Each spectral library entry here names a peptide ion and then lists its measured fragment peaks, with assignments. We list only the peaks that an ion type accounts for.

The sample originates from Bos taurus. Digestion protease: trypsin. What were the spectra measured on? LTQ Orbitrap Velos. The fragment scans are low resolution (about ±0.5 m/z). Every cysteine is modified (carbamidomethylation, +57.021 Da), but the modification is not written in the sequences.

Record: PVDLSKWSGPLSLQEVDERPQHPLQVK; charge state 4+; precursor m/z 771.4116
551.99 ... 7 [y9^2]
616.59 ... 50 [y10^2]
634.62 ... 8 [b12^2]
673.98 ... 17 [y11^2]
723.63 ... 35 [y12^2]
787.96 ... 11 [y13^2]
852.12 ... 52 [y14^2]
858.10 ... 9 [y22^3]
908.64 ... 24 [y15^2]
924.65 ... 21 [y24^3]
926.59 ... 11 [b17^2]
952.21 ... 46 [y16^2]
962.99 ... 100 [y25^3]
996.20 ... 21 [y26^3]
1008.61 ... 8 [y17^2]
1085.78 ... 9 [y19^2]
1129.31 ... 11 [y20^2]
Certainty: 99%

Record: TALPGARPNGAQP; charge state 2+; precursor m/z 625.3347
286.22 ... 4 [b3]
425.43 ... 22 [y9-H2O^2]
482.85 ... 100 [y10^2]
511.44 ... 10 [b6]
539.49 ... 31 [y11^2]
559.01 ... 18 [b12-H2O^2]
568.04 ... 59 [b12^2]
667.53 ... 3 [b7]
668.45 ... 1 [b7 13C]
739.59 ... 2 [y7]
849.47 ... 8 [y9-H2O]
964.50 ... 12 [y10]
965.49 ... 6 [y10 13C]
1006.64 ... 4 [b11]
1007.70 ... 2 [b11 13C]
1134.58 ... 4 [b12]
1135.63 ... 2 [b12 13C]
Certainty: 99%

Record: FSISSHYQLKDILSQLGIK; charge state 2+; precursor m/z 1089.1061
741.34 ... 34 [y7-NH3]
758.55 ... 40 [y7]
804.38 ... 31 [b7-H2O]
822.47 ... 49 [b7]
828.69 ... 41 [y14^2]
915.46 ... 41 [y16^2]
932.49 ... 31 [b8-H2O]
950.42 ... 68 [b8]
972.21 ... 42 [y17^2]
986.58 ... 87 [y9]
1114.61 ... 78 [y10]
1210.66 ... 31 [y11-NH3]
1227.69 ... 67 [y11]
1306.55 ... 42 [b11]
1518.85 ... 100 [y13]
1532.72 ... 63 [b13]
Certainty: 99%

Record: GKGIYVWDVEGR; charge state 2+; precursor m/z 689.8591
460.37 ... 24 [y4]
519.42 ... 18 [b5]
575.30 ... 31 [y5]
618.50 ... 27 [b6]
761.48 ... 58 [y6]
804.57 ... 21 [b7]
860.52 ... 46 [y7]
919.56 ... 25 [b8]
920.75 ... 18 [b8 13C]
1023.41 ... 100 [y8]
1024.46 ... 22 [y8 13C]
1193.62 ... 46 [y10]
Certainty: 99%

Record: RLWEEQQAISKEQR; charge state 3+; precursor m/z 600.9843
303.29 ... 27 [y2]
456.43 ... 30 [b3]
521.40 ... 48 [b8^2]
560.49 ... 88 [y4]
647.39 ... 100 [y5]
648.45 ... 39 [y5 13C]
714.56 ... 46 [b5]
715.56 ... 28 [b5 13C]
760.46 ... 43 [y6]
831.53 ... 30 [y7]
Certainty: 99%